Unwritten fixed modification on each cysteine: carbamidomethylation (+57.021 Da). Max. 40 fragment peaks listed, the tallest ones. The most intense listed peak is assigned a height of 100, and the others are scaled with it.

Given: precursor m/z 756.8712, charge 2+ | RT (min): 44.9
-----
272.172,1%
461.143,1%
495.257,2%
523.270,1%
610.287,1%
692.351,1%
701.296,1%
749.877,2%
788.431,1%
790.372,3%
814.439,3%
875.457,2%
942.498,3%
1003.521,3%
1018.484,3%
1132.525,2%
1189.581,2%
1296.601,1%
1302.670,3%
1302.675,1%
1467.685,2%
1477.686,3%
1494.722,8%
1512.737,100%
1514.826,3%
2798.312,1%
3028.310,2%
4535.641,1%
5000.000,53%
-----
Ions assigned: y4 495.257, y5 610.287, y11^2 692.351, b6 790.372, b8 1018.484, b9 1132.525, prec 1512.737
Putative IDs: {"ERFVEELDNYAK": "probable, 90%"}
Theoretical neutral mass: 1511.7256 Da
Error: +1.5 ppm
Explained intensity: 53%
Backbone bonds with an ion: 5 of 11
Order taken from the database: R2-E6, Y10-K12

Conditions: organism=Adineta vaga. Conditions of this sample: material: whole animal soluble protein extract. Enzymatic digestion was performed using trypsin. The instrument in this experiment was timsTOF Pro.